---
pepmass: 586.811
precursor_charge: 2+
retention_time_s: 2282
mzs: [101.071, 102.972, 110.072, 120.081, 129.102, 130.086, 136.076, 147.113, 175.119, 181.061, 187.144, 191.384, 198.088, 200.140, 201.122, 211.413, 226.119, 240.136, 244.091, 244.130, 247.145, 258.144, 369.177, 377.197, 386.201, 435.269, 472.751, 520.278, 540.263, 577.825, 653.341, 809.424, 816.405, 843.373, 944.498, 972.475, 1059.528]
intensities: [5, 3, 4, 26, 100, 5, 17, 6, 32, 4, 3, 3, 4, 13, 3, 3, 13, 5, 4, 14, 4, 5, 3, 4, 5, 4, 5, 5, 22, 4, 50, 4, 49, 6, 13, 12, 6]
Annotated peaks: 175.12 [y(1)]; 377.20 [y(3)]; 540.26 [y(4)]; 653.34 [y(5)]; 816.41 [y(6)]; 944.50 [y(7)]; 472.75 [y(7)++]; 1059.53 [y(8)]; 520.28 [b(4)]; 201.12 [a(2)]; 244.13 [DK internal]; 136.08 [imm Y]
Best candidate: IDKYLYAMR (very high)
Molecular formula: C54H85N13O14S
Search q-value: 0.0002
Precursor neutral mass: 1171.607 Da
Order not fixed by the main ion series: A7-M8

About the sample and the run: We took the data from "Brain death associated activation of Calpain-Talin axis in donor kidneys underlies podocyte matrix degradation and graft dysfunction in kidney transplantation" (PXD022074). Taxon: Homo sapiens. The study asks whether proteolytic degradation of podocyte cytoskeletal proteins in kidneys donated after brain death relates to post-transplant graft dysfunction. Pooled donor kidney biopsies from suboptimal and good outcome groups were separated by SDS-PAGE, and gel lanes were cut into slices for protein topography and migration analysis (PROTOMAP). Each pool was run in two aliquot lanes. Conditions of this sample: run type: fraction series; material: kidney cortex biopsy, pooled; fraction: gel slice 08. Enzyme: trypsin. Acquired on Q Exactive HF.